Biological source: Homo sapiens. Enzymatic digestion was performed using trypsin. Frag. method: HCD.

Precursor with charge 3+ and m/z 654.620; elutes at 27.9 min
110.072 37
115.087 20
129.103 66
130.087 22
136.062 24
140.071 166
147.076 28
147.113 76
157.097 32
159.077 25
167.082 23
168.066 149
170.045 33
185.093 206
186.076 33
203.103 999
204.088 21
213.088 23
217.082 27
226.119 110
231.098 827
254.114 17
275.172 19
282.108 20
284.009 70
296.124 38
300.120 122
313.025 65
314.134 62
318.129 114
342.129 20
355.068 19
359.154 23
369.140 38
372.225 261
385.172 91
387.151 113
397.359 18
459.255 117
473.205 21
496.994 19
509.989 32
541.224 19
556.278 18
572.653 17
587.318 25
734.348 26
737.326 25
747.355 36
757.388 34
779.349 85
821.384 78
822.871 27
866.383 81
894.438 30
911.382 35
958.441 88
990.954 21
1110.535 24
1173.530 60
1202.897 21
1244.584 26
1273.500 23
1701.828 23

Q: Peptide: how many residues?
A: Peptide length = 18 residues.

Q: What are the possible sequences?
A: TESSPSEASQHSM[+15.9949]QSPQK
P(correct): 99%
Runners-up: none

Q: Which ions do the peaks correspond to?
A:
| m/z | ion |
|---|---|
| 203.103 | a2 |
| 231.098 | b2 |
| 372.225 | y3 |
| 185.093 | int SP |
| 300.120 | b3-H2O |
| 459.255 | y4 |
| 318.129 | b3 |
| 387.151 | b4-H2O |
| 226.119 | int PQ |
| 385.172 | int PSEA |
| 958.441 | y8 |
| 779.349 | y14++ |
| 866.383 | y16++ |
| 821.384 | y7 |
| 147.113 | y1 |
| 129.103 | y1-H2O |
| 314.134 | int PSE |
| 1173.530 | y10 |
| 296.124 | int PSE-H2O |
| 110.072 | imm. H |
| 747.355 | y14-CH4SO++ |
| 757.388 | y7-CH4SO |
| 157.097 | int SP-CO |
| 894.438 | y8-CH4SO |
| 822.871 | y15++ |
| 217.082 | int ES |
| 734.348 | y6 |
| 1244.584 | y11 |
| 159.077 | int AS |
| 587.318 | y5 |
| 359.154 | int SSPS |
| 167.082 | int SP-H2O |
| 213.088 | b2-H2O |
| 130.087 | y1-NH3 |
| 275.172 | y2 |